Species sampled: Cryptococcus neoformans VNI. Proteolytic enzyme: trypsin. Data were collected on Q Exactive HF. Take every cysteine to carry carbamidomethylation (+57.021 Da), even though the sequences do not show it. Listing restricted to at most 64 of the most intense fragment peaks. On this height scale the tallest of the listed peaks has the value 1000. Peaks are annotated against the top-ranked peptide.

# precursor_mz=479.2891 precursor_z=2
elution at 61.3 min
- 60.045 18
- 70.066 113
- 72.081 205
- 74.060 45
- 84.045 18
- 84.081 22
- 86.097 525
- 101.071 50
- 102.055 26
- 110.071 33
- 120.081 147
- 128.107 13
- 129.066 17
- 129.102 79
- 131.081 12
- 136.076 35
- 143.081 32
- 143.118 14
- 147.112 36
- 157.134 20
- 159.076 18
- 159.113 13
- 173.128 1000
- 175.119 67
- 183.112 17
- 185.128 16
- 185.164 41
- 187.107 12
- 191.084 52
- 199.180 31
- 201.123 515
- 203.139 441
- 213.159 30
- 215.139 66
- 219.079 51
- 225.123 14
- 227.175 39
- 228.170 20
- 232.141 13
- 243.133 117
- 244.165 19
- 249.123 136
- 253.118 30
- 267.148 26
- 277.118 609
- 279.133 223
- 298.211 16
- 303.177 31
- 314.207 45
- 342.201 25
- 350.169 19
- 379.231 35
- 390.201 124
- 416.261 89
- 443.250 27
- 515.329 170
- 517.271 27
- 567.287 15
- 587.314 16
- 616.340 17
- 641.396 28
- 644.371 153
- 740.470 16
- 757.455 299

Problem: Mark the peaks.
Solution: V immonium at 72.081; a1+ at 74.060; E-H2O immonium at 84.045; L/I immonium at 86.097; Q immonium at 101.071; E immonium at 102.055; a2+ at 173.128; y1+ at 175.119; b2-H2O+ at 183.112; internal-VL-CO at 185.164; b2+ at 201.123; internal-VL at 213.159; internal-LE-CO at 215.139; internal-LE-H2O at 225.123; internal-LE at 243.133; y2+ at 303.177; b3+ at 314.207; internal-VLE at 342.201; y6++ at 379.231; y3+ at 416.261; b4+ at 443.250; y4+ at 515.329; y5+ at 644.371; y6+ at 757.455

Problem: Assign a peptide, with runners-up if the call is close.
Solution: TVLEVIQR
Match confidence: 99%
Runners-up: -

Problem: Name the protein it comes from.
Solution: AMP-binding protein (CNAG_06433, J9VYY9), residues 353 to 360.

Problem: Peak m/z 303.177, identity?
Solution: The ion y2+ gives the peak at m/z 303.177; it corresponds to the last 2 residues (QR), charge 1+.

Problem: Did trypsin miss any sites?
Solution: Count: 0.

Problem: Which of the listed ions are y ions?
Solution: y1, y2, y3, y4, y5 and y6.